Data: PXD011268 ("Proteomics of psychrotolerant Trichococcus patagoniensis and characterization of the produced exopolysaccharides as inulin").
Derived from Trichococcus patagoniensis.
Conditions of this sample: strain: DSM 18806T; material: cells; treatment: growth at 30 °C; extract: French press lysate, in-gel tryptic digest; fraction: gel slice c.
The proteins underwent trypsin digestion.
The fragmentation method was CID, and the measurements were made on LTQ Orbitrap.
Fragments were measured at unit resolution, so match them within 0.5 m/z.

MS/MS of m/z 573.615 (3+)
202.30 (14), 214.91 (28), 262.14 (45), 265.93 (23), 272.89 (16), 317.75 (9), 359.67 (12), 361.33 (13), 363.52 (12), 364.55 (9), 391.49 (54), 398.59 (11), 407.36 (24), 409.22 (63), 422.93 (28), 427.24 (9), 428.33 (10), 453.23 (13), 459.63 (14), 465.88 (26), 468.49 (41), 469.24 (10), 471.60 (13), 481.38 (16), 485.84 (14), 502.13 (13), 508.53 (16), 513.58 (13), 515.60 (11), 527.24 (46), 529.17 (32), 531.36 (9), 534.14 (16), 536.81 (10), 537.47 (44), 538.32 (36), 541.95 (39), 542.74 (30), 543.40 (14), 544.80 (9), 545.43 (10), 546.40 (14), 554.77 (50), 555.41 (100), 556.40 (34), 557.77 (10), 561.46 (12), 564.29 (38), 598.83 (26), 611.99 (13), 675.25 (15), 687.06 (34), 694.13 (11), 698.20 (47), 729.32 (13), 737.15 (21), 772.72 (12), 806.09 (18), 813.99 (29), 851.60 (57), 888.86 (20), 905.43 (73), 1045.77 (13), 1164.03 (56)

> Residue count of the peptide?
The peptide has 14 residues.

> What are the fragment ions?
262.14 [y2 +SR], 409.22 [y3 +F], 737.15 [y12(2+)], 564.29 [b5], 905.43 [b8 +EIV], 453.23 [b8(2+)], 729.32 [b12(2+)], 675.25 [b6-H2O]

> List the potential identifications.
VFETSEIVEEFFSR
Estimated probability: 99%

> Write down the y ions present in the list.
y2, y3 and y12.

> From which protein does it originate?
RpiR family transcriptional regulator (C8U37_12049, A0A2T5IDC1), residues 78 to 91.

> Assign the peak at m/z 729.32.
At m/z 729.32 the ion is b12(2+), which denotes the first 12 residues (VFETSEIVEEFF), charge 2+.